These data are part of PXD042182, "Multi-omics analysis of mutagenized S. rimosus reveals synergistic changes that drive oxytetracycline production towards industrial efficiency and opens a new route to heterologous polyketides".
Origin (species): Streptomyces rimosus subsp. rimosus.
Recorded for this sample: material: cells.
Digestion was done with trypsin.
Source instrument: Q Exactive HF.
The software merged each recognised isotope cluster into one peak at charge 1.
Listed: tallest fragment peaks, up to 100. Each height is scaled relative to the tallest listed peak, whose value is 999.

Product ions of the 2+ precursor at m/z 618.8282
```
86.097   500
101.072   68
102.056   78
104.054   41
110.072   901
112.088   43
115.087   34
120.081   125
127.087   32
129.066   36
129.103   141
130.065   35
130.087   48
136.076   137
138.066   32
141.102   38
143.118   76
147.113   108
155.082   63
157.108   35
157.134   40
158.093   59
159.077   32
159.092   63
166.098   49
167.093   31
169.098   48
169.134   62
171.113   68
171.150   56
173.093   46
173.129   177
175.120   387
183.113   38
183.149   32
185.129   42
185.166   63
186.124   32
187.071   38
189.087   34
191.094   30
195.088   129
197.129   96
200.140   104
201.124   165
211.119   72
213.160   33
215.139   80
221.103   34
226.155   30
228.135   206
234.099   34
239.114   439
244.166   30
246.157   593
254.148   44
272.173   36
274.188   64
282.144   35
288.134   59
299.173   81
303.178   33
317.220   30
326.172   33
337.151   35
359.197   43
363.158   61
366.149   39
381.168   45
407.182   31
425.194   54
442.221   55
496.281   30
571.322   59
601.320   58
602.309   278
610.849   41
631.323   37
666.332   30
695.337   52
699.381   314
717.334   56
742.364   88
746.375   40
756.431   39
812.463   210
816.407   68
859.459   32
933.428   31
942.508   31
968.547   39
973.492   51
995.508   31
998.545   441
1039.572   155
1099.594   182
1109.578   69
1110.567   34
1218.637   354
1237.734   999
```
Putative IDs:
1) HTWLGAPIDAR	99%
Chemical formula: C56H85N17O15
Monoisotopic mass: 1235.6411 Da
Mass error: +0.6 ppm
Bonds covered: 7 of 10
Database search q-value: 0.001
Protein match: Mycothiol-dependent maleylpyruvate isomerase metal-binding domain-containing protein (SRIMR7_28865, A0ABY3Z8P4)
Position in protein: 11-21
Protein's organism: Streptomyces rimosus
Neutral mass: 1235.642 Da
Ions assigned:
m/z 175.120: y1
m/z 246.157: y2
m/z 571.322: y5
m/z 699.381: y7
m/z 812.463: y8
m/z 998.545: y9
m/z 1099.594: y10
m/z 239.114: b2
m/z 425.194: b3
m/z 666.332: b6
m/z 157.108: y1-18
m/z 158.093: y1-17
m/z 221.103: b2-18
m/z 407.182: b3-18
m/z 973.492: b9-18
m/z 211.119: a2
m/z 101.072: internal-GA-28
m/z 129.066: internal-GA
m/z 141.102: internal-AP-28
m/z 143.118: internal-LG-28
m/z 159.077: internal-DA-28
m/z 169.098: internal-AP
m/z 171.113: internal-LG
m/z 187.071: internal-DA
m/z 288.134: internal-TW
m/z 326.172: internal-PID
m/z 86.097: imm L/I
m/z 110.072: imm H
m/z 112.088: imm R-17
m/z 159.092: imm W